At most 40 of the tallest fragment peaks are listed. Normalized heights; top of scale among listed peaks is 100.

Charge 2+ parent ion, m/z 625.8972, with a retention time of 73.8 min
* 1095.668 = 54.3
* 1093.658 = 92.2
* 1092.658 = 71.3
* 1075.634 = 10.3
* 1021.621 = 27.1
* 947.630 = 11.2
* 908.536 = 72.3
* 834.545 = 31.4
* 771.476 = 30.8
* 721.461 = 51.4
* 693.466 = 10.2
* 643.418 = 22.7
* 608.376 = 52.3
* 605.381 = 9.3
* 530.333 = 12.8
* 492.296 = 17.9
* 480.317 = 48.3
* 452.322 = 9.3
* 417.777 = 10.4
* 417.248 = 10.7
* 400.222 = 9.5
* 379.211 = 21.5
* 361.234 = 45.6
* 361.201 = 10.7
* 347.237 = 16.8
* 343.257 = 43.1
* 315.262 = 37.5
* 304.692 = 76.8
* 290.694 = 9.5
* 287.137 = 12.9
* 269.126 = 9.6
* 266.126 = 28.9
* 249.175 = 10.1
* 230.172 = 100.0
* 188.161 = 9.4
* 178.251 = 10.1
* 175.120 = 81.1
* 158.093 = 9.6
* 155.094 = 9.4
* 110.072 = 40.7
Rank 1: [+229.1629]-LHQLIIER
Assignment confidence: 0.99
Runners-up: n/a
Formula: C54[13C]4H100N15[15N]O14 | Calculated mass: 1249.7709 Da | Precursor error: +7.1 ppm | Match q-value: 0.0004 | Protein: Protein serine/threonine phosphatase (Dhaf_3847, B8FS75) | Position in protein: 218-225 | Observed mass: 1249.780 Da | Residues whose order the peaks leave open: none
Fragment assignments: y1 175.120 | y3 417.248 | y4 530.333 | y5 643.418 | y6 771.476 | y7 908.536 | b1 343.257 | b2 480.317 | b3 608.376 | b4 721.461 | b4^2 361.234 | b5 834.545 | b5^2 417.777 | b6 947.630 | y1-NH3 158.093 | y2-NH3 287.137 | y3-NH3 400.222 | a1 315.262 | a2 452.322 | a4 693.466 | internal HQ 266.126 | internal HQL 379.211 | internal HQLI 492.296 | immonium H 110.072 | intact tag 230.172

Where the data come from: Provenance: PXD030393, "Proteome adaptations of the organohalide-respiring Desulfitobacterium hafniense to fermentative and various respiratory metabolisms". Source organism: Desulfitobacterium hafniense DCB-2. Recorded for this sample: strain: DCB-2; material: cells; extract: OFF-Gel peptide fraction; fraction: 09. Proteins were proteolysed with trypsin. The fragmentation method was HCD, and the measurements were made on Orbitrap Fusion Lumos.